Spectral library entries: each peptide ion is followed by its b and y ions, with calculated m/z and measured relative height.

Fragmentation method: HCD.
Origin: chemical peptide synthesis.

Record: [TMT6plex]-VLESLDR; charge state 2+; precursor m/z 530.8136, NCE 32
mz = 175.119; i = 1000; ann = y_1+
mz = 290.146; i = 20; ann = y_2+
mz = 329.239; i = 230; ann = b_1+
mz = 403.230; i = 10; ann = y_3+
mz = 442.323; i = 110; ann = b_2+
mz = 490.262; i = 240; ann = y_4+
mz = 571.365; i = 310; ann = b_3+
mz = 619.305; i = 60; ann = y_5+
mz = 658.397; i = 260; ann = b_4+
mz = 732.389; i = 260; ann = y_6+
mz = 771.481; i = 150; ann = b_5+
mz = 886.508; i = 790; ann = b_6+

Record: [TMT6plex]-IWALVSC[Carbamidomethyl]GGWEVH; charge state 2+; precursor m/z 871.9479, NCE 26
mz = 156.077; i = 1000; ann = y_1+
mz = 255.145; i = 364; ann = y_2+
mz = 343.254; i = 182; ann = b_1+
mz = 384.188; i = 91; ann = y_3+
mz = 600.371; i = 91; ann = b_3+
mz = 713.455; i = 182; ann = b_4+
mz = 812.523; i = 364; ann = b_5+
mz = 899.555; i = 91; ann = b_6+
mz = 931.373; i = 182; ann = y_8+
mz = 1173.629; i = 182; ann = b_9+
mz = 1488.751; i = 182; ann = b_11+
mz = 1587.819; i = 182; ann = b_12+

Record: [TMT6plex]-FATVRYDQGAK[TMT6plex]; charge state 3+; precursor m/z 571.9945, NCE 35
mz = 376.276; i = 323; ann = y_1+
mz = 377.239; i = 129; ann = b_1+
mz = 402.750; i = 161; ann = b_5++
mz = 447.313; i = 145; ann = y_2+
mz = 448.276; i = 113; ann = b_2+
mz = 504.334; i = 403; ann = y_3+
mz = 533.796; i = 32; ann = y_7++
mz = 541.795; i = 1000; ann = b_7++
mz = 549.323; i = 306; ann = b_3+
mz = 583.330; i = 32; ann = y_8++
mz = 605.825; i = 48; ann = b_8++
mz = 632.393; i = 597; ann = y_4+
mz = 633.854; i = 65; ann = y_9++
mz = 648.392; i = 161; ann = b_4+
mz = 669.372; i = 145; ann = y_10++
mz = 747.420; i = 97; ann = y_5+
mz = 910.483; i = 81; ann = y_6+
mz = 1066.584; i = 16; ann = y_7+
mz = 1082.583; i = 32; ann = b_7+

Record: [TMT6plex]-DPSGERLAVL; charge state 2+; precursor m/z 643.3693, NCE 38
mz = 132.102; i = 20; ann = y_1+
mz = 231.170; i = 70; ann = y_2+
mz = 345.197; i = 1000; ann = b_1+
mz = 436.227; i = 190; ann = b_6++
mz = 442.250; i = 20; ann = b_2+
mz = 492.769; i = 40; ann = b_7++
mz = 528.288; i = 150; ann = b_8++
mz = 529.282; i = 70; ann = b_3+
mz = 571.393; i = 70; ann = y_5+
mz = 577.822; i = 140; ann = b_9++
mz = 715.346; i = 60; ann = b_5+
mz = 757.457; i = 20; ann = y_7+
mz = 844.489; i = 20; ann = y_8+
mz = 941.541; i = 740; ann = y_9+

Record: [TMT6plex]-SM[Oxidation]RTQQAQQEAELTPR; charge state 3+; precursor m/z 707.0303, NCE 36
mz = 175.119; i = 385; ann = y_1+
mz = 272.172; i = 692; ann = y_2+
mz = 317.202; i = 77; ann = b_1+
mz = 373.219; i = 308; ann = y_3+
mz = 486.303; i = 1000; ann = y_4+
mz = 489.255; i = 154; ann = b_6++
mz = 524.774; i = 154; ann = b_7++
mz = 588.803; i = 231; ann = b_8++
mz = 615.346; i = 308; ann = y_5+
mz = 652.833; i = 231; ann = b_9++
mz = 717.354; i = 385; ann = b_10++
mz = 721.386; i = 385; ann = b_4+
mz = 752.872; i = 231; ann = b_11++
mz = 815.426; i = 615; ann = y_7+
mz = 817.394; i = 846; ann = b_12++
mz = 828.427; i = 308; ann = y_14++
mz = 873.936; i = 231; ann = b_13++
mz = 924.460; i = 154; ann = b_14++
mz = 943.484; i = 692; ann = y_8+
mz = 1071.543; i = 461; ann = y_9+
mz = 1142.580; i = 385; ann = y_10+
mz = 1270.639; i = 154; ann = y_11+
mz = 1398.697; i = 154; ann = y_12+
mz = 1499.745; i = 77; ann = y_13+

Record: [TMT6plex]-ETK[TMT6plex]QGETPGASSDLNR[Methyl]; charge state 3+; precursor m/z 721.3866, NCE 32
mz = 189.135; i = 190; ann = y_1+
mz = 303.178; i = 20; ann = y_2+
mz = 359.213; i = 110; ann = b_1+
mz = 409.263; i = 60; ann = b_3++
mz = 416.262; i = 520; ann = y_3+
mz = 460.260; i = 30; ann = b_2+
mz = 465.736; i = 220; ann = y_9++
mz = 473.292; i = 140; ann = b_4++
mz = 501.803; i = 100; ann = b_5++
mz = 516.259; i = 40; ann = y_10++
mz = 566.324; i = 670; ann = b_6++
mz = 616.848; i = 1000; ann = b_7++
mz = 618.321; i = 40; ann = y_5+
mz = 693.885; i = 120; ann = b_9++
mz = 705.353; i = 120; ann = y_6+
mz = 729.404; i = 180; ann = b_10++
mz = 772.920; i = 70; ann = b_11++
mz = 776.390; i = 50; ann = y_7+
mz = 816.436; i = 30; ann = b_12++
mz = 833.411; i = 100; ann = y_8+
mz = 851.950; i = 50; ann = y_14++
mz = 873.949; i = 680; ann = b_13++
mz = 902.474; i = 100; ann = y_15++
mz = 930.464; i = 550; ann = y_9+
mz = 987.513; i = 130; ann = b_15++
mz = 1031.512; i = 140; ann = y_10+
mz = 1131.641; i = 30; ann = b_6+
mz = 1217.576; i = 50; ann = y_12+
mz = 1232.689; i = 70; ann = b_7+